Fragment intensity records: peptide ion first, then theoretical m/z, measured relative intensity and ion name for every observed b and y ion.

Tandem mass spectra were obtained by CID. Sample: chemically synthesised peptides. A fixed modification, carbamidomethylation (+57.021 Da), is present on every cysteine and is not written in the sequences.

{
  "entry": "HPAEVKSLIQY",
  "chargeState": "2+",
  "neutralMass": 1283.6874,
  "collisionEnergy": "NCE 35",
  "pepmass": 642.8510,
  "data": [[182.081, 1.0, "y1"], [235.119, 66.0, "b2"], [306.156, 1.7, "b3"], [310.140, 18.1, "y2"], [331.685, 0.5, "b6^2"], [375.201, 0.3, "b7^2"], [376.221, 0.1, "y6^2"], [423.224, 6.7, "y3"], [435.199, 4.5, "b4"], [488.285, 4.3, "b9^2"], [490.277, 1.1, "y8^2"], [525.795, 5.7, "y9^2"], [534.267, 21.1, "b5"], [536.308, 1.6, "y4"], [552.314, 47.7, "b10^2"], [574.322, 100.0, "y10^2"], [623.340, 3.8, "y5"], [662.362, 2.6, "b6"], [749.394, 0.9, "b7"], [751.435, 6.7, "y6"], [850.503, 11.1, "y7"], [862.478, 7.9, "b8"], [975.562, 31.6, "b9"], [979.546, 19.4, "y8"], [1050.583, 71.3, "y9"], [1103.621, 3.4, "b10"], [1147.636, 19.8, "y10"]]
}

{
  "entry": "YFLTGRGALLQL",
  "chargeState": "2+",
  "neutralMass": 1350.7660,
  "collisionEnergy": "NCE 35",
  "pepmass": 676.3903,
  "data": [[260.160, 7.3, "y2"], [311.139, 13.5, "b2"], [373.245, 5.9, "y3"], [398.211, 1.1, "b7^2"], [414.259, 1.3, "y8^2"], [424.223, 5.4, "b3"], [486.329, 9.9, "y4"], [490.272, 4.5, "b9^2"], [521.324, 5.7, "y10^2"], [525.271, 3.9, "b4"], [557.366, 2.2, "y5"], [582.292, 4.5, "b5"], [594.859, 5.7, "y11^2"], [610.843, 100.0, "b11^2"], [614.387, 3.5, "y6"], [738.393, 4.2, "b6"], [770.488, 1.5, "y7"], [795.415, 1.2, "b7"], [827.510, 10.8, "y8"], [866.452, 11.2, "b8"], [928.557, 23.0, "y9"], [979.536, 22.8, "b9"], [1041.641, 10.3, "y10"], [1092.620, 33.7, "b10"], [1188.710, 0.5, "y11"], [1220.679, 2.2, "b11"]]
}

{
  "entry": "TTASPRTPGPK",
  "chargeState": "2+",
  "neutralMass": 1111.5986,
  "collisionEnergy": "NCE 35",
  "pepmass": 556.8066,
  "data": [[203.103, 15.0, "b2"], [244.166, 9.6, "y2"], [274.140, 3.3, "b3"], [301.187, 3.5, "y3"], [328.198, 0.3, "y6^2"], [358.190, 0.1, "b7^2"], [361.172, 5.7, "b4"], [376.724, 21.4, "y7^2"], [398.240, 27.5, "y4"], [406.717, 0.4, "b8^2"], [420.240, 40.6, "y8^2"], [435.227, 1.1, "b9^2"], [455.759, 71.1, "y9^2"], [458.225, 0.5, "b5"], [483.754, 2.9, "b10^2"], [499.287, 7.3, "y5"], [506.283, 46.9, "y10^2"], [614.326, 6.8, "b6"], [655.389, 5.3, "y6"], [715.373, 22.1, "b7"], [752.441, 100.0, "y7"], [812.426, 0.9, "b8"], [839.473, 39.1, "y8"], [869.448, 23.2, "b9"], [910.510, 64.3, "y9"], [966.500, 0.9, "b10"], [1011.558, 1.4, "y10"]]
}

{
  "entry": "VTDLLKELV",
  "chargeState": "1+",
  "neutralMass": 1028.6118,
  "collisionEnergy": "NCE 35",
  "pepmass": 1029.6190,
  "data": [[316.150, 1.2, "b3"], [360.213, 0.1, "y3"], [429.234, 5.2, "b4"], [488.308, 9.6, "y4"], [542.318, 21.3, "b5"], [601.392, 3.1, "y5"], [670.413, 8.0, "b6"], [714.476, 5.2, "y6"], [799.456, 55.8, "b7"], [829.503, 2.5, "y7"], [912.540, 100.0, "b8"], [930.551, 2.4, "y8"]]
}

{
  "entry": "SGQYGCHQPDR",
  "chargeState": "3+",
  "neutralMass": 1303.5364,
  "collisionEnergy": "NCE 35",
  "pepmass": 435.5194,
  "data": [[145.061, 5.5, "b2"], [175.119, 2.6, "y1"], [194.103, 0.3, "y3^2"], [258.132, 0.5, "y4^2"], [273.119, 7.5, "b3"], [290.146, 0.5, "y2"], [326.662, 8.8, "y5^2"], [395.650, 0.7, "b7^2"], [406.677, 7.5, "y6^2"], [435.188, 0.1, "y7^2"], [436.183, 0.1, "b4"], [459.680, 1.6, "b8^2"], [493.204, 0.7, "b5"], [508.206, 2.4, "b9^2"], [515.257, 4.0, "y4"], [516.719, 100.0, "y8^2"], [565.720, 1.7, "b10^2"], [580.749, 20.0, "y9^2"], [609.259, 13.3, "y10^2"], [652.316, 2.3, "y5"], [653.235, 1.1, "b6"], [790.294, 0.3, "b7"], [812.347, 0.1, "y6"], [869.368, 0.1, "y7"], [918.352, 0.1, "b8"], [1032.432, 0.1, "y8"]]
}

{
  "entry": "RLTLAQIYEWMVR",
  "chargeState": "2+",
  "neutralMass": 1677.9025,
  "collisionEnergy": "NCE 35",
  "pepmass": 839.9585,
  "data": [[270.192, 2.3, "b2"], [274.187, 1.7, "y2"], [371.240, 1.6, "b3"], [405.228, 2.9, "y3"], [442.210, 1.8, "y6^2"], [480.287, 3.1, "b8^2"], [484.324, 3.9, "b4"], [498.752, 0.3, "y7^2"], [555.361, 7.3, "b5"], [591.307, 77.8, "y4"], [598.300, 5.7, "y9^2"], [637.848, 12.5, "b10^2"], [683.420, 17.2, "b6"], [703.368, 12.6, "b11^2"], [705.366, 8.1, "y11^2"], [720.350, 7.2, "y5"], [761.908, 5.5, "y12^2"], [796.504, 40.9, "b7"], [883.413, 13.2, "y6"], [959.567, 16.0, "b8"], [996.497, 8.3, "y7"], [1088.610, 100.0, "b9"], [1124.556, 12.2, "y8"], [1195.593, 16.8, "y9"], [1274.689, 16.6, "b10"], [1308.677, 5.2, "y10"], [1405.730, 15.5, "b11"], [1409.725, 14.8, "y11"], [1504.798, 30.2, "b12"], [1522.809, 22.6, "y12"]]
}